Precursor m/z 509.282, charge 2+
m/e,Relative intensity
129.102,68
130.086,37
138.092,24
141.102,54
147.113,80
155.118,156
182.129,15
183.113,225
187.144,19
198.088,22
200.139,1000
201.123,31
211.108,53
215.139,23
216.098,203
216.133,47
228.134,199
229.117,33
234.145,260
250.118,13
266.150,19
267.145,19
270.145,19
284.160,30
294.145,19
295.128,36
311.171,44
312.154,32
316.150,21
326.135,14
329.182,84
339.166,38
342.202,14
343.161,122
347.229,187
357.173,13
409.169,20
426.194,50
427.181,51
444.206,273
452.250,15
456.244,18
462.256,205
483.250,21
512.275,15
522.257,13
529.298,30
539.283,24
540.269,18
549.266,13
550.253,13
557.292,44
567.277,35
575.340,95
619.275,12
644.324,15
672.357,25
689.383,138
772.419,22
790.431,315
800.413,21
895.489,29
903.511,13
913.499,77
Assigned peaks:
  129.102 y1-18
  130.086 y1-17
  147.113 y1
  183.113 IS-18 internal
  187.144 LT-28 internal
  198.088 TN-18 internal
  200.139 a2
  201.123 IS internal
  211.108 b2-17
  215.139 LT internal
  216.098 TN internal
  216.133 y2-18
  228.134 b2
  229.117 ID internal
  234.145 y2
  311.171 b3-18
  312.154 b3-17
  316.150 DIS internal
  329.182 b3
  342.202 IDI internal
  343.161 NID internal
  347.229 y3
  426.194 b4-17
  444.206 TNID internal
  456.244 NIDI internal
  462.256 y4
  539.283 b5-17
  575.340 y5
  672.357 y6-17
  689.383 y6
  772.419 y7-18
  790.431 y7
  903.511 y8
Rank 1: NLTNIDISK (prob. 99%)
Theoretical neutral mass: 1016.5502 Da; Share of listed intensity explained: 81%; Bond coverage: 8 of 8; Order not fixed by the main ion series: none

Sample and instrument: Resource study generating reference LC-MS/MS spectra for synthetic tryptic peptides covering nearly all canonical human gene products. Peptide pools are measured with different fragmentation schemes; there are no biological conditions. Recorded for this sample: run type: standard. Fragmented using HCD. Origin: chemical peptide synthesis.